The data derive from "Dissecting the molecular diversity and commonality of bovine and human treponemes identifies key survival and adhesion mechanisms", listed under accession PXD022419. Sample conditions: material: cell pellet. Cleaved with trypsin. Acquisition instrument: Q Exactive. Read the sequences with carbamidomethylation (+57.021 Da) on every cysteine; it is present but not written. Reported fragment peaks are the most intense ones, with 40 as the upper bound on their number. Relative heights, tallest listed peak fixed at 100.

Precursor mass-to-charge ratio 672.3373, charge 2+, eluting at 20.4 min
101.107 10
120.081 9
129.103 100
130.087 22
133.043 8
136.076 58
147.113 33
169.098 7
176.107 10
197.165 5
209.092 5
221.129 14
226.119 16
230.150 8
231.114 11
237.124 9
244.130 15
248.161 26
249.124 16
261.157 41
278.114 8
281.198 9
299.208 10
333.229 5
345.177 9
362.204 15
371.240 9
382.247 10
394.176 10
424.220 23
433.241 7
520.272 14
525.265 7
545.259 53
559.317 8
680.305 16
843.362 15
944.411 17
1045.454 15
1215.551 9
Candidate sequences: {"KGLTTYCSANTK": "very high, 99%"}
Calculated monoisotopic mass: 1342.6551 Da; Error: +3.7 ppm; Bonds covered: 10 of 11; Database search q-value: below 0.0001; Neutral mass: 1342.660 Da; Residues whose order the peaks leave open: G2-L3
Annotated peaks:
101.107 a1
129.103 y1-18
130.087 y1-17
133.043 Imm-C(cam)
136.076 Imm-Y
147.113 y1
169.098 b2-17
230.150 y2-18
248.161 y2
281.198 b3-18
299.208 b3
345.177 y3-17
362.204 y3
382.247 b4-18
433.241 y4
520.272 y5
680.305 y6
843.362 y7
944.411 y8
1045.454 y9
1215.551 y11